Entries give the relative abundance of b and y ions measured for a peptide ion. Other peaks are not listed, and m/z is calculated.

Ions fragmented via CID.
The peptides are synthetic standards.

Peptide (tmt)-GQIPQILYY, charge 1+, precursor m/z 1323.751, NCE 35
415.250; 20 b2,
528.334; 57 b3,
625.387; 1 b4,
753.446; 32 b5,
796.424; 13 y6,
866.530; 66 b6,
909.508; 3 y7,
979.614; 87 b7,
1142.677; 100 b8

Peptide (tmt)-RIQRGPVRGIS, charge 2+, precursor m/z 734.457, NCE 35
386.271; 6 b1,
432.257; 2 y4,
499.355; 2 b2,
518.833; 2 b7^2,
541.825; 4 y10^2,
596.883; 21 b8^2,
625.394; 15 b9^2,
627.414; 10 b3,
628.378; 8 y6,
681.936; 100 b10^2,
685.399; 37 y7,
783.515; 12 b4,
841.500; 6 y8,
1036.658; 2 b7,
1082.643; 6 y10

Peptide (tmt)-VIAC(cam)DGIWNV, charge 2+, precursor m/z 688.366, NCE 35
232.129; 8 y2,
329.239; 3 b1,
418.208; 21 y3,
442.323; 11 b2,
513.360; 9 b3,
531.293; 4 y4,
588.314; 11 y5,
673.390; 10 b4,
703.341; 2 y6,
788.417; 7 b5,
845.439; 6 b6,
863.372; 4 y7,
934.409; 6 y8,
958.523; 100 b7,
1047.493; 2 y9,
1144.602; 40 b8

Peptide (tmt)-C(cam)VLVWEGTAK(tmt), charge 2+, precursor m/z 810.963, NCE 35
376.276; 19 y1,
390.201; 25 b1,
447.313; 11 y2,
460.756; 15 y6^2,
489.269; 33 b2,
548.361; 6 y3,
602.353; 73 b3,
605.382; 54 y4,
616.366; 2 y9^2,
701.422; 83 b4,
734.425; 34 y5,
887.501; 22 b5,
920.504; 100 y6,
1016.544; 42 b6,
1019.572; 47 y7,
1073.565; 8 b7,
1132.656; 37 y8,
1174.613; 9 b8,
1231.725; 17 y9,
1245.650; 6 b9

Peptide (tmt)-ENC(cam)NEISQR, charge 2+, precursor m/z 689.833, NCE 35
303.178; 5 y2,
359.213; 30 b1,
390.210; 5 y3,
473.256; 30 b2,
503.294; 81 y4,
510.730; 5 y8^2,
632.336; 32 y5,
633.286; 49 b3,
746.379; 8 y6,
747.329; 35 b4,
876.372; 100 b5,
906.410; 19 y7,
989.456; 57 b6,
1020.453; 57 y8,
1076.488; 22 b7,
1204.547; 24 b8

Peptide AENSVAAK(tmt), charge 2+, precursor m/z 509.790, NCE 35
315.130; 2 b3,
376.276; 22 y1,
402.162; 4 b4,
409.750; 6 y6^2,
447.313; 31 y2,
474.272; 3 y7^2,
518.350; 100 y3,
572.267; 13 b6,
617.418; 6 y4,
643.305; 8 b7,
704.450; 2 y5,
818.493; 1 y6

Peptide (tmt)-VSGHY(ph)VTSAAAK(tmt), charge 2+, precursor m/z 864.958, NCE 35
329.239; 70 b1,
376.276; 97 y1,
389.237; 5 y6^2,
416.271; 43 b2,
438.771; 2 y7^2,
447.313; 61 y2,
473.292; 64 b3,
476.728; 4 b6^2,
518.350; 75 y3,
527.252; 5 b7^2,
560.286; 7 y8^2,
570.768; 6 b8^2,
589.387; 52 y4,
606.287; 19 b9^2,
610.351; 59 b4,
628.816; 23 y9^2,
641.805; 11 b10^2,
657.326; 24 y10^2,
676.419; 67 y5,
677.324; 19 b11^2,
700.842; 29 y11^2,
777.467; 100 y6,
853.381; 53 b5,
876.535; 41 y7,
952.449; 38 b6,
1053.497; 18 b7,
1119.565; 45 y8,
1140.529; 6 b8,
1211.566; 16 b9,
1256.624; 59 y9,
1282.603; 55 b10,
1313.645; 38 y10,
1353.640; 73 b11,
1400.677; 91 y11

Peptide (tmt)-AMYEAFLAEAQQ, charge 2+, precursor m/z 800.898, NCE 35
275.135; 14 y2,
301.207; 2 b1,
346.172; 17 y3,
432.248; 4 b2,
475.215; 22 y4,
546.252; 31 y5,
595.311; 9 b3,
659.336; 35 y6,
724.354; 26 b4,
877.441; 7 y8,
942.459; 74 b6,
1006.484; 4 y9,
1055.543; 100 b7,
1126.580; 91 b8,
1169.547; 2 y10,
1255.623; 72 b9,
1300.588; 1 y11,
1326.660; 68 b10,
1454.719; 26 b11